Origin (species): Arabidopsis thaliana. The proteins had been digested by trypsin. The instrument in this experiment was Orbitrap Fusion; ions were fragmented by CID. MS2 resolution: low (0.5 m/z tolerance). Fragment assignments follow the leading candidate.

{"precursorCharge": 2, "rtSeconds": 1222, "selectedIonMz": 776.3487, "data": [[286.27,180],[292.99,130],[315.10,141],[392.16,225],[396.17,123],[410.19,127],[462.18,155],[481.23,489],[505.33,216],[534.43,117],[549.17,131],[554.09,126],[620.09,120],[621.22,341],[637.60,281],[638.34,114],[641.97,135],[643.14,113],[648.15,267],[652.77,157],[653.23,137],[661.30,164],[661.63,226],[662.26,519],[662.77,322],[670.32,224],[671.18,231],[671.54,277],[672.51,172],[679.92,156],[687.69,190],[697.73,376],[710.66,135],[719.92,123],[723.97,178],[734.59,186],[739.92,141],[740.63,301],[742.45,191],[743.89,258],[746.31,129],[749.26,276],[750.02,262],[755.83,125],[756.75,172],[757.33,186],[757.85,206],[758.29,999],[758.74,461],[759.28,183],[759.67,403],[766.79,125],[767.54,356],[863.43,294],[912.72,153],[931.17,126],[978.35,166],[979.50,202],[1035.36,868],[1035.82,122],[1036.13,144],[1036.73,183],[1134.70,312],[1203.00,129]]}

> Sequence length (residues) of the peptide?
17 residues long.

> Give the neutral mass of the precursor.
Take the m/z, subtract 1.00728, multiply what remains by 2, and you get 1550.683 Da.

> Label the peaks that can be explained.
315.10 is y3-H2O, 621.22 is y6, 661.30 is a8, 671.18 is b8-H2O, 697.73 is y15(2+), 740.63 is y16(2+), 746.31 is b9, 749.26 is y7, 767.54 is precursor-H2O(2+), 863.43 is y9, 978.35 is y10, 1035.36 is y11

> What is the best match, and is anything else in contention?
ASTASVGDGGQSSNDAK (confident, 99%)